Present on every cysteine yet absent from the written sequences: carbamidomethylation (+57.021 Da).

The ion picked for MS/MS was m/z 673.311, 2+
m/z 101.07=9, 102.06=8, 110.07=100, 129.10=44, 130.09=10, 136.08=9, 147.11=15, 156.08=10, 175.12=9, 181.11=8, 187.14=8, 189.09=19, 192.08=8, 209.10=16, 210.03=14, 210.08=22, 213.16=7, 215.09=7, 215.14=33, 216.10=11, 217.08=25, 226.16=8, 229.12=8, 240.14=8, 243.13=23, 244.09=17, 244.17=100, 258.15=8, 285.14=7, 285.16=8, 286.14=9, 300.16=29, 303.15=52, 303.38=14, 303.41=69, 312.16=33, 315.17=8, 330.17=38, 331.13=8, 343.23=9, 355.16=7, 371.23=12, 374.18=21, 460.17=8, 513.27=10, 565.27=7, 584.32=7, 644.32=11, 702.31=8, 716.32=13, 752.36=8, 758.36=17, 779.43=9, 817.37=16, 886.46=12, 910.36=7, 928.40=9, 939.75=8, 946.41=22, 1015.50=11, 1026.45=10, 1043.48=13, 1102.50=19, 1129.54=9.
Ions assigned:
* 303.15 = y2
* 374.18 = y3
* 644.32 = y6
* 758.36 = y7
* 886.46 = y8
* 1015.50 = y9
* 1129.54 = y10
* 565.27 = y10 2+
* 217.08 = b2
* 331.13 = b3
* 460.17 = b4
* 702.31 = b6
* 1043.48 = b10
* 285.14 = y2-H2O
* 1026.45 = b10-NH3
* 189.09 = a2
* 102.06 = imm. E
* 110.07 = imm. H
Proposed sequence: SENEKNNGVAHF, probability 99%
PTMs: none
Calculated mass: 1344.6058 Da
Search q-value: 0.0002
Organism: Drosophila melanogaster
Measured neutral mass: 1344.607 Da
Order taken from the database: S1-E2, N7-V9, H11-F12

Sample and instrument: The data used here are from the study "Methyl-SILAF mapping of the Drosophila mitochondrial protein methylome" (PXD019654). The biological material was derived from Drosophila melanogaster. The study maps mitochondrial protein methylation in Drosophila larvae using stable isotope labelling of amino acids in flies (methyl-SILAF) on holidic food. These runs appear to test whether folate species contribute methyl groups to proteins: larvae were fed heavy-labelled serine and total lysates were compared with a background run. Proteins were subjected to digestion with trypsin. Precursor fragmentation: HCD.